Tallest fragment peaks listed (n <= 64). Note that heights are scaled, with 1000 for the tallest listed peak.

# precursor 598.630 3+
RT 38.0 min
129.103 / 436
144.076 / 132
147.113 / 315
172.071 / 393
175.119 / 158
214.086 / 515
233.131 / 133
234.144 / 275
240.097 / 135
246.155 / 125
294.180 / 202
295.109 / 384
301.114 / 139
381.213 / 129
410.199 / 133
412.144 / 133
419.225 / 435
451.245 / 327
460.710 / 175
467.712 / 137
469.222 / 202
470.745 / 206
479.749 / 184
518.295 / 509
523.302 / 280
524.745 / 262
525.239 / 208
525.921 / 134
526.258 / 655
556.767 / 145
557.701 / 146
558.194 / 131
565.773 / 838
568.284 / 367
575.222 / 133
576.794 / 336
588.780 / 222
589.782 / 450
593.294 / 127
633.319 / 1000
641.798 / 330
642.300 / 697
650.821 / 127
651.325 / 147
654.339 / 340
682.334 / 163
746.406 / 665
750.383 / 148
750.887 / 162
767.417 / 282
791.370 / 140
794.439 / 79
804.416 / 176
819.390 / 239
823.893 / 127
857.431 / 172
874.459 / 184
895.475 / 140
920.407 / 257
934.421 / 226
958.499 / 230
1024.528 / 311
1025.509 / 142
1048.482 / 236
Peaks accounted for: y1-H2O = 129.103; y1 = 147.113; y2 = 234.144; b2 = 295.109; y4 = 419.225; b8++ = 460.710; y5 = 518.295; b9++ = 524.745; y11-H2O++ = 593.294; y6 = 633.319; y12-NH3++ = 642.300; y12++ = 650.821; y12++ 13C = 651.325; y7 = 746.406; y14++ = 750.383; y14++ 13C = 750.887; b7 = 791.370; y15++ = 823.893; y8-NH3 = 857.431; y8 = 874.459; b8 = 920.407; b9 = 1048.482
Top hit: FM[+15.9949]AKPAEEQLDVGQSK (99%)
Calculated mass: 1792.8666 Da | Intensity explained: 41% | Cleavages seen: 11 of 15 | Source protein: Centromere protein C (CENPC, Q03188) | Protein's organism: Homo sapiens

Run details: Sample organism: Homo sapiens. Recorded for this sample: strain: U2OS; treatment: hydroxyurea; time: 24 h; extract: His10-SUMO-2 conjugate purification (denaturing). Proteins were proteolysed with trypsin. Tandem mass spectra were obtained by HCD.